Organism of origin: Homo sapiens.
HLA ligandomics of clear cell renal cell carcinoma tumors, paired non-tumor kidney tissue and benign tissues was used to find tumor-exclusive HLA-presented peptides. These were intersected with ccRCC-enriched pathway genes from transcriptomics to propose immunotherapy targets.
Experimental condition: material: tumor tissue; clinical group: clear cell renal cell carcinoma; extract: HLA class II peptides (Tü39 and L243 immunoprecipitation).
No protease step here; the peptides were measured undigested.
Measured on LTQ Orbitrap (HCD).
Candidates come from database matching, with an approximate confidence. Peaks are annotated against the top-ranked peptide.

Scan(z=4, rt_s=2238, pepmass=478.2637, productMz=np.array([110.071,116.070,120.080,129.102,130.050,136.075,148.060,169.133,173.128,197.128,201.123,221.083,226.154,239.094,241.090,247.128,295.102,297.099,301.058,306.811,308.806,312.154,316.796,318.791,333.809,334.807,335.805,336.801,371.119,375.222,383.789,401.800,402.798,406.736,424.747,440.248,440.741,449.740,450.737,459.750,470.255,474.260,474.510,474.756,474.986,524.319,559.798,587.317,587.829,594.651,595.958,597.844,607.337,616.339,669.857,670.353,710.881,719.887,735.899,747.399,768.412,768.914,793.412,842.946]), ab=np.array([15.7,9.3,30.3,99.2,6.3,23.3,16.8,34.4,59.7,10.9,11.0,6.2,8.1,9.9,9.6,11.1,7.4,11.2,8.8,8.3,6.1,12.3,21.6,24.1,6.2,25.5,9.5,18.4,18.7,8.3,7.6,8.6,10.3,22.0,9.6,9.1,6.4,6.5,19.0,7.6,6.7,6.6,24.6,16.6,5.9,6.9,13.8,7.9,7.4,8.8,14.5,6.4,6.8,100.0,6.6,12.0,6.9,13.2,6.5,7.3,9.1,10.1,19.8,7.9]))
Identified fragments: 148.060: y1+ +E, 247.128: y2+ +V, 375.222: y3+ +K, 597.844: y10++, 735.899: y12++ +FE, 793.412: y13++ +D, 842.946: y14++ +V, 594.651: y15+++ +P, 226.154: b2+ +KP, 440.248: b4+ +VD, 587.317: b5+ +F, 768.412: b13++, 130.050: y1-H2O+, 474.756: y8-NH3++, 312.154: internal-PVD, 120.080: immonium F, 136.075: immonium Y, 768.914: b13++ 13C
Plausible peptides:
1. KPVDFETKRAYSLKVE | very high, 99%
Molecular formula: C87H140N22O26
Precursor mass error: -2.7 ppm
Bond coverage: 9 of 15
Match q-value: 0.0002
From protein: Cadherin-11 (CDH11, P55287)